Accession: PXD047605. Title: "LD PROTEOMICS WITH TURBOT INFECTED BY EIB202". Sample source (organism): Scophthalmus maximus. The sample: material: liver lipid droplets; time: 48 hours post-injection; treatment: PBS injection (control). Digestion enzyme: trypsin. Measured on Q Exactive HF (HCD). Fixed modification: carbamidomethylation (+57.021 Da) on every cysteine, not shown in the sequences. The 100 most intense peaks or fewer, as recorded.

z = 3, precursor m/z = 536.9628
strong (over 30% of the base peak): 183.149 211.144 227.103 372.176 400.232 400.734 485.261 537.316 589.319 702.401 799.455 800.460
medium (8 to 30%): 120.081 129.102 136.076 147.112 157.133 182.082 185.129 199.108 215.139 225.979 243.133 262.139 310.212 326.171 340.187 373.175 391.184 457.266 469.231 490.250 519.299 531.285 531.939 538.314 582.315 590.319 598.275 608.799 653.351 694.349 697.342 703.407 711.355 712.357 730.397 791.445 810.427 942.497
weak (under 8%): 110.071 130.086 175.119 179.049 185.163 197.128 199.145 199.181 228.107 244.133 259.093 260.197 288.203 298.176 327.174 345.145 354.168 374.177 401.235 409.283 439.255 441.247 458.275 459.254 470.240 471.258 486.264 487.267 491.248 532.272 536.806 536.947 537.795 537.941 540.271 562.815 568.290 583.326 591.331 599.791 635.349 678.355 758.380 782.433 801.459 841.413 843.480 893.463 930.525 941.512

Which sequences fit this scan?
IEEIPEVPLVVEDK (99%)

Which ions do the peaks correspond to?
129.102: y1-18
130.086: y1-17
147.112: y1
183.149: int(IP-28)
197.128: int(VP)
199.108: int(PE-28)
199.145: int(VV)
211.144: int(IP)
215.139: a2
227.103: int(PE)
228.107: int(PE) iso1
243.133: b2
259.093: int(EE)
262.139: y2
310.212: int(VPL)
326.171: int(PEV)
327.174: int(PEV) iso1
340.187: int(EIP)
354.168: b3-18
372.176: b3
373.175: b3 iso1
374.177: b3 iso2
391.184: y3
400.232: y7^2
400.734: y7^2 iso1
401.235: y7^2 iso2
409.283: int(VPLV)
439.255: int(IPEV)
441.247: y8-17^2
457.266: a4
469.231: int(EEIP)
485.261: b4
486.264: b4 iso1
487.267: b4 iso2
490.250: y4
531.285: precursor-17^3
562.815: y10^2
582.315: b5
589.319: y5
590.319: y5 iso1
653.351: int(PLVVED)
702.401: y6
703.407: y6 iso1
711.355: b6
712.357: b6 iso1
782.433: y7-17
799.455: y7
800.460: y7 iso1
801.459: y7 iso2
810.427: b7